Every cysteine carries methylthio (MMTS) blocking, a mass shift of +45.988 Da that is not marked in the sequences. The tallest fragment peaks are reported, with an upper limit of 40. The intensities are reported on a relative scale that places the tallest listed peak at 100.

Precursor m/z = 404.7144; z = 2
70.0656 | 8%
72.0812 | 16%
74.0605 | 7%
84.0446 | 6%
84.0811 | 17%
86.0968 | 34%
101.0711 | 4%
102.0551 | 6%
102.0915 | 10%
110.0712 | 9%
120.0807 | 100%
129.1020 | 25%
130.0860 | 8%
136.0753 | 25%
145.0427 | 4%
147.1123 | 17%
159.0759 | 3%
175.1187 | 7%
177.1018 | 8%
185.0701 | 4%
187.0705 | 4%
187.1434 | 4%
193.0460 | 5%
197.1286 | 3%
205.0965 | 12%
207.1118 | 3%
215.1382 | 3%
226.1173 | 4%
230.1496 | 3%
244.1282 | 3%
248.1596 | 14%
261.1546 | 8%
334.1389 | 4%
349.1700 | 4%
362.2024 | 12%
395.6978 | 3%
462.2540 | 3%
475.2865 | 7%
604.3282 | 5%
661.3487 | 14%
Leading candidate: FGEITNK [high, 99%]
Molecular formula: C36H57N9O12 | Monoisotopic mass: 807.4127 Da | Precursor error: +2.0 ppm | Bonds covered: 6 of 6 | Stretches of unproven order: none
Peak labels: immonium T 74.06, immonium E-H2O 84.04, immonium K-NH3 84.08, immonium L/I 86.10, immonium E 102.06, immonium F 120.08, y1-H2O 129.10, y1-NH3 130.09, y1 147.11, internal GE-CO 159.08, a2 177.10, internal GE 187.07, internal IT-CO 187.14, internal IT-H2O 197.13, b2 205.10, internal IT 215.14, y2-NH3 244.13, y2 261.15, b3 334.14, y3 362.20, y4 475.29, y5 604.33, y6 661.35

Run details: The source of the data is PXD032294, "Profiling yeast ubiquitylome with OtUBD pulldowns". Organism(s): Saccharomyces cerevisiae. Sample conditions: material: whole cell lysate, affinity pulldown eluate; medium: YPD; time: mid-exponential phase. Enzymatic digestion was performed using trypsin. Which instrument? Q Exactive.